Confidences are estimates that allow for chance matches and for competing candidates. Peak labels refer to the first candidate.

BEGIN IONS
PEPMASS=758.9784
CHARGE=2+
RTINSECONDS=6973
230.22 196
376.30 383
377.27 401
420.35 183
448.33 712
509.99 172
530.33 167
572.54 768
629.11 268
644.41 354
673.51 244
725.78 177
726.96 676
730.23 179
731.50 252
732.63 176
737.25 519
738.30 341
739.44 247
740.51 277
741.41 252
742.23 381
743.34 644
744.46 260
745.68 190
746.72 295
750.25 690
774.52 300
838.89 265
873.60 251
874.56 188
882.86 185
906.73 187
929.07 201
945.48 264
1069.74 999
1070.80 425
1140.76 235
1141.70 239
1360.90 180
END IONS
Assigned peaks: 376.30 (y1 +K[TMT6plex]); 572.54 (y3 +PV); 673.51 (y4 +T); 774.52 (y5 +T); 873.60 (y6 +V); 1069.74 (y8 +PV); 1140.76 (y9 +A); 377.27 (b1 +[TMT6plex]-F); 448.33 (b2 +A); 644.41 (b4 +PV); 945.48 (b7 +VTT); 1141.70 (b9 +PV); 420.35 (a2); 750.25 (p-H2O²⁺); 1070.80 (y8+i)
Assignment: [TMT6plex]-FAPVVTTPVK[TMT6plex] [0.99]
PTMs: a TMT 6/10/11-plex tag on the N-terminus and a TMT 6/10/11-plex tag on K10
Chemical formula: C67[13C]8H123N13[15N]2O17
Mass error: -0.5 ppm
Share of listed intensity explained: 48%
Bonds covered: 7 of 9
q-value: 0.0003
Protein match: Histone-lysine N-methyltransferase 2B (KMT2B, Q9UMN6)
Organism: Homo sapiens

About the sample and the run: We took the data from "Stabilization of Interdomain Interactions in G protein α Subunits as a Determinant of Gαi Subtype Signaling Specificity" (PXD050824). Material from Homo sapiens was analysed. Enzymatic digestion was performed using trypsin. Note that the data were acquired on Orbitrap Fusion with CID fragmentation. Fragment m/z values are accurate only to about 0.5.